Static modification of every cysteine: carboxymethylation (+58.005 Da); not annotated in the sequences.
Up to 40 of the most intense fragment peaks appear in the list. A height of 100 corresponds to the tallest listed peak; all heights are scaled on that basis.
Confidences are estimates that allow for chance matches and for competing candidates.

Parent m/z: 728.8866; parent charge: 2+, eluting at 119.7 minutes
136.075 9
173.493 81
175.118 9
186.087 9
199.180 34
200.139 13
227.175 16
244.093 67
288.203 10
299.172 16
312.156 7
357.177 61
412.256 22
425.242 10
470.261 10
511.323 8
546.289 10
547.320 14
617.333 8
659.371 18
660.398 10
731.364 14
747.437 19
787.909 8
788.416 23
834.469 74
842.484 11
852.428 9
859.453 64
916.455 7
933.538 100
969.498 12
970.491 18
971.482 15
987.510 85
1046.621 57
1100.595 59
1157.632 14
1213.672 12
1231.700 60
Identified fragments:
* 987.510 = y8
* 1100.595 = y9
* 1213.672 = y10
* 244.093 = b3
* 357.177 = b4
* 470.261 = b5
* 969.498 = y8-H2O
* 970.491 = y8-NH3
Leading candidate: DAGLLNQLQELDK
Match probability: 75%
Lower-ranked matches: DAGLLQNLQELDK - 15%
Two adjacent residues could be the other way round.

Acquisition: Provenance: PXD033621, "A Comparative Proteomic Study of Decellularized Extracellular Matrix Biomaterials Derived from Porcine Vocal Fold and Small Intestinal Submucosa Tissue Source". Origin (species): Sus scrofa. Experimental condition: material: vocal fold; treatment: native (not decellularized). The digesting enzyme was trypsin. Note that the instrument was Orbitrap Fusion.